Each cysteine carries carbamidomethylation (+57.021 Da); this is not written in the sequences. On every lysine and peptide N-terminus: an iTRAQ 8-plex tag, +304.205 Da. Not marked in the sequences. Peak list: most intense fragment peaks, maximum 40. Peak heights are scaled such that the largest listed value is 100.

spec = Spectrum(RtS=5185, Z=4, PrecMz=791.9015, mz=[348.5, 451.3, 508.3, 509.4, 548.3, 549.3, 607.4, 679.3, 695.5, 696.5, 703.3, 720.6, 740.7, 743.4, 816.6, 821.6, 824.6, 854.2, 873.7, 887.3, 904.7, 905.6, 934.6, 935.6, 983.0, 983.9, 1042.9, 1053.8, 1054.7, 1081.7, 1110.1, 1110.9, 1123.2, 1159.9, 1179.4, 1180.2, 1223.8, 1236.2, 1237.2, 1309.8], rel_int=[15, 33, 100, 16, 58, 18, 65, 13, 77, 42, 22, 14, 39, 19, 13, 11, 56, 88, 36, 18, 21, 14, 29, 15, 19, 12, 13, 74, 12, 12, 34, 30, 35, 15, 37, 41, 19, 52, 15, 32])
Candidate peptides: {"GAVECLFEM[Oxidation]GFEEGETHLIFPK": 0.90}
Modifications: oxidation on M9; Elemental formula: C129[13C]14H218N32[15N]2O42S2; Theoretical neutral mass: 3163.5820 Da; Precursor error: -1.6 ppm; Protein: Peptide-N(4)-(N-acetyl-beta-glucosaminyl)asparagine amidase (Ngly1, Q5XI55); Protein positions: 70-91; Neutral mass: 3163.577 Da
Peak identities: y3++ = 348.5; y1 = 451.3; y2 = 548.3; y2 13C = 549.3; y3 = 695.5; y3 13C = 696.5; b5 = 821.6; y13++ or y5-NH3 = 904.7; b6 = 934.6; b6 13C = 935.6; y15++ = 1042.9; b16++ = 1053.8; b7 = 1081.7; y7 = 1159.9; b18++ = 1179.4

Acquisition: organism=Rattus rattus. Experimental condition: material: INS-1E insulinoma cells; strain: INS-1E. Protease used: trypsin. Recorded with CID fragmentation (instrument: LTQ Orbitrap Velos). Fragment masses are of low resolution, good to about 0.5 m/z.